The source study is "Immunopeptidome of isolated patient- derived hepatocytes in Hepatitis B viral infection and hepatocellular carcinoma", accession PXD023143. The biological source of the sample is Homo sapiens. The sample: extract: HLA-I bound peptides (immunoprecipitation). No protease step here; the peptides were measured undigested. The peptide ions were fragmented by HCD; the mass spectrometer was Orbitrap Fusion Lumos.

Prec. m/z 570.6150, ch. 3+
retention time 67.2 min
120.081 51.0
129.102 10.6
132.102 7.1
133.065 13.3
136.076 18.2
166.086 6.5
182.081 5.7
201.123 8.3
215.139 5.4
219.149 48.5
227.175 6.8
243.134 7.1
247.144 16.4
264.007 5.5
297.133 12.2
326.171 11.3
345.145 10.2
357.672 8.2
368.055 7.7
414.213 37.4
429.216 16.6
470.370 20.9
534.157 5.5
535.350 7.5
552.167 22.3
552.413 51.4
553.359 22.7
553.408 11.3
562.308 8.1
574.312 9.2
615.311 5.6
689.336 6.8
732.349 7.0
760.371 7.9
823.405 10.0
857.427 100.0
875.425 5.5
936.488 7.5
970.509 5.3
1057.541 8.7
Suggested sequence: FVFDGSSLPADVHRY, 0.99
Modifications: none; Chemical formula: C79H112N20O23; Calculated monoisotopic mass: 1708.8209 Da; Cleavages seen: 8 of 14; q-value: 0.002; Protein match: Lipid scramblase CLPTM1L (CLPTM1L, Q96KA5); Taxon: Homo sapiens; Order not fixed by the main ion series: F1-V2, F3-S6, V12-R14
Peak assignments: 120.081 -> Imm-F; 136.076 -> Imm-Y; 182.081 -> y1; 201.123 -> internal SL; 219.149 -> a2; 247.144 -> b2; 429.216 -> y7^2; 574.312 -> y4; 689.336 -> y5; 732.349 -> y13^2; 760.371 -> y6; 857.427 -> y7; 970.509 -> y8; 1057.541 -> y9